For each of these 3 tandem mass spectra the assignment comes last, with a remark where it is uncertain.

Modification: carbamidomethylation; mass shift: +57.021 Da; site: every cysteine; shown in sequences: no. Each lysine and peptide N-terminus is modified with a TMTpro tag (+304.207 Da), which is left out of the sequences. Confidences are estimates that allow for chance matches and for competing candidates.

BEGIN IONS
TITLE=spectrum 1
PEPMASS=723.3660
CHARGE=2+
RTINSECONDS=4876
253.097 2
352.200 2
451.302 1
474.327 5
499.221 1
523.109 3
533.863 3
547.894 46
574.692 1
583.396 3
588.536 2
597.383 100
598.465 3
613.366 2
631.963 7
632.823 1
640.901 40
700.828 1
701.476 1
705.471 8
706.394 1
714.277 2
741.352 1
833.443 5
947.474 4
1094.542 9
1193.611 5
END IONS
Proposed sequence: DADVQNFVSF (fairly confident)
Bonds covered: 5 of 9
Neutral mass: 1444.717 Da
Peptide ends: one end was not made by the enzyme
Fragment ions: 741.352 (y6); 833.443 (b5); 947.474 (b6); 1094.542 (b7); 1193.611 (b8)

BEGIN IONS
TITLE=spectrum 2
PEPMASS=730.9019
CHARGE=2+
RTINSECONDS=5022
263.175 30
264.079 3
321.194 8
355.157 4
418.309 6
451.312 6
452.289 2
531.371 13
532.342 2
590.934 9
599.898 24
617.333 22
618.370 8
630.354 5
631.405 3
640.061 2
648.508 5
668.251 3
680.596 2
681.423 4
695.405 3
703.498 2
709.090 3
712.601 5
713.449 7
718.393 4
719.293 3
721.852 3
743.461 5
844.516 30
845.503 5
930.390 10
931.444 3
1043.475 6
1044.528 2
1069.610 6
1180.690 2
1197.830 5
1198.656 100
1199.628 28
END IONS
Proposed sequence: ILPDTPQEPF (confident)
Bonds covered: 6 of 9
Neutral mass: 1459.789 Da
Peptide ends: one end was not made by the enzyme
Fragment ions: 355.157 (PQE internal); 418.309 (b1); 531.371 (b2); 743.461 (b4); 844.516 (b5); 930.390 (y8); 1043.475 (y9); 1069.610 (b7); 1180.690 (b8-H2O); 1198.656 (b8)

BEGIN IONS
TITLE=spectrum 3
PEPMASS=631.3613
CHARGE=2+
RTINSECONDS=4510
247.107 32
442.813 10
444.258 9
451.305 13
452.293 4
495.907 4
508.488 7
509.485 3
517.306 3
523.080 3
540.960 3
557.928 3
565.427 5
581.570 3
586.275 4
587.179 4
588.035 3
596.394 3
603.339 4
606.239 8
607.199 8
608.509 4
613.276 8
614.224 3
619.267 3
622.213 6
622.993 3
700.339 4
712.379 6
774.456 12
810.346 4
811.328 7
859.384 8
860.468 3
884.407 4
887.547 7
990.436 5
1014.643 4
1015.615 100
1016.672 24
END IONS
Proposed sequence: IAEGVLQPM (tentative)
Neutral mass: 1260.708 Da
Fragment ions: 247.107 (y2); 774.456 (b5); 887.547 (b6); 1015.615 (b7)

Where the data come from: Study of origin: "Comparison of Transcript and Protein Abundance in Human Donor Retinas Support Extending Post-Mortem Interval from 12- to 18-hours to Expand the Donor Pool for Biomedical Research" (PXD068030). The sample material stems from Homo sapiens. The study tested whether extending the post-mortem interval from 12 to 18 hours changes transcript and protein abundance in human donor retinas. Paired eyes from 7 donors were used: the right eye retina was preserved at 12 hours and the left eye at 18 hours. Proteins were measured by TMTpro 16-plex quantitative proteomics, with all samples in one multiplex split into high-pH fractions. Digestion enzyme: trypsin. The fragmentation method was CID, and the measurements were made on Orbitrap Eclipse.